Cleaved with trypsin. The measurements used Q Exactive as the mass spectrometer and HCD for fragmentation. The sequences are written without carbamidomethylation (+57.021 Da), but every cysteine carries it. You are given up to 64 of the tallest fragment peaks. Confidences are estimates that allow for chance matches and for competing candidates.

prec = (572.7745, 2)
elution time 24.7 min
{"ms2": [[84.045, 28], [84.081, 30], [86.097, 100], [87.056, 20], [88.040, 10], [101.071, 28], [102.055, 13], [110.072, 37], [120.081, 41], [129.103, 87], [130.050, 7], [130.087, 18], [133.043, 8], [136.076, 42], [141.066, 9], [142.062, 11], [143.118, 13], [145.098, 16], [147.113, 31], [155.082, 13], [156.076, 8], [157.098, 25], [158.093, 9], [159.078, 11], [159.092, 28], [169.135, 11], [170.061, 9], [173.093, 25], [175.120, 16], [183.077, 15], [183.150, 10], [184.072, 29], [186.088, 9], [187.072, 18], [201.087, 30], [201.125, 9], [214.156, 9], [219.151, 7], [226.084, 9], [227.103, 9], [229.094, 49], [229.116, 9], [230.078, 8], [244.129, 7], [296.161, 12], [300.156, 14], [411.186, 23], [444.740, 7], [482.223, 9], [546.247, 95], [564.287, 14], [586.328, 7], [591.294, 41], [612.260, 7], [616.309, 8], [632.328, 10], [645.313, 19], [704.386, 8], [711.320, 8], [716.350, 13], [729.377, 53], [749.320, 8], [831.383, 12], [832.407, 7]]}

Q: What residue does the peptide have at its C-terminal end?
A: R = arginine.

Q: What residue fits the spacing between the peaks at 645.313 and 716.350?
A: The residue matching the gap of 71.037 is alanine (A), residue mass 71.037.

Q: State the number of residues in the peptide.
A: Residues: 10.

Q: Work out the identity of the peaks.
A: [(175.120, "y1 +R"), (546.247, "y4 +PNC"), (645.313, "y5 +V"), (716.350, "y6 +A"), (831.383, "y7 +D"), (201.087, "b2 +EA"), (158.093, "y1-NH3"), (183.077, "b2-H2O"), (296.161, "b3-H2O"), (411.186, "b4-H2O"), (482.223, "b5-H2O"), (102.055, "a1"), (173.093, "a2"), (300.156, "int(ALD)"), (84.045, "imm(E-H2O)"), (86.097, "imm(L/I)"), (87.056, "imm(N)"), (88.040, "imm(D)"), (133.043, "imm(C(cam))")]

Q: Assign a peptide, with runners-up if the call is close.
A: EALDAVPNCR
P(correct): 99%
Other contenders: none

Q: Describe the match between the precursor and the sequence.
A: Calculated m/z: 572.7744; error: +0.2 ppm.

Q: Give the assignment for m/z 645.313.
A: m/z 645.313 = y5; the last 5 residues (VPNCR), charge 1+.